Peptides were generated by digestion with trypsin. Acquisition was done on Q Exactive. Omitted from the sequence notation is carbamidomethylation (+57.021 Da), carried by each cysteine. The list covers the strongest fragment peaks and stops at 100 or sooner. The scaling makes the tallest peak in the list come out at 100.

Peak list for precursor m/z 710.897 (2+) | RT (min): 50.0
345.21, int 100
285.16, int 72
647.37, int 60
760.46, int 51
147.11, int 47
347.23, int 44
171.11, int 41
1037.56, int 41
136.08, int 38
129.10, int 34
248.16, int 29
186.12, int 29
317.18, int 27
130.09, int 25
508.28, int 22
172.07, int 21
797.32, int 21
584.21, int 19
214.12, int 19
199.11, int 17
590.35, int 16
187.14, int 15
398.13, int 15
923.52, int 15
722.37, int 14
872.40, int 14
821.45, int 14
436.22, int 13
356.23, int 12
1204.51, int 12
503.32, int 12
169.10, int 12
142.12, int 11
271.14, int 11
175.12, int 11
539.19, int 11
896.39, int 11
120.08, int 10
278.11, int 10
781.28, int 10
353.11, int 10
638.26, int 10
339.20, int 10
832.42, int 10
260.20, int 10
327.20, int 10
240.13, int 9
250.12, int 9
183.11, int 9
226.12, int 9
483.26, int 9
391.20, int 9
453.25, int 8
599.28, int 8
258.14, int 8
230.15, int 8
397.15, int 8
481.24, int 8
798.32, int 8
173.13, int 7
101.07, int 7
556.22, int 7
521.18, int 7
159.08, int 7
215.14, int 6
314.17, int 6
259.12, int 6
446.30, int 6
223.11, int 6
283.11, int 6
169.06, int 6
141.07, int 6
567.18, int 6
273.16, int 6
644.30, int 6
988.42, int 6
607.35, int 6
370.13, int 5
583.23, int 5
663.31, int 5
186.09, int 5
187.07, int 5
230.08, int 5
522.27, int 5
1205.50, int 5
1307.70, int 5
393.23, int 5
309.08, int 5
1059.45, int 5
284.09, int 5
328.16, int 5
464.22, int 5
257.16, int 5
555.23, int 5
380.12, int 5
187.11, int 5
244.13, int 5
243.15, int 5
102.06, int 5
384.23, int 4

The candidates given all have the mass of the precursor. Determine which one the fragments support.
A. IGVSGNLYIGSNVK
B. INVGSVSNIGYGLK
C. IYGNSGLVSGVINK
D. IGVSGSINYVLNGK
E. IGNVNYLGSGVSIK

IGNVNYLGSGVSIK, listed as E. Looking at matched b and y ions, we get 3 for A, 6 for B, 2 for C, 3 for D and 14 for E.

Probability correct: 99%
Peak labels: y1-H2O (129.10), y1-NH3 (130.09), imm Y (136.08), y1 (147.11), b2 (171.11), internal SGV-H2O (226.12), internal LGS-H2O (240.13), internal SGV (244.13), a3 (257.16), internal LGS (258.14), y2 (260.20), internal GNV (271.14), b3 (285.16), internal NVN (328.16), y3 (347.23), a4 (356.23), b4 (384.23), internal NYL (391.20), y4 (446.30), b5-NH3 (481.24), y5 (503.32), y6 (590.35), y7 (647.37), y8 (760.46), y9 (923.52), y10 (1037.56), y13 (1307.70)
Likely also present: QGDNWVDVYPTK/2 at m/z 711.34, with b2 (186.09), y2 (248.16), y3 (345.21), y4 (508.28), y5 (607.35), y6 (722.37), y7 (821.45)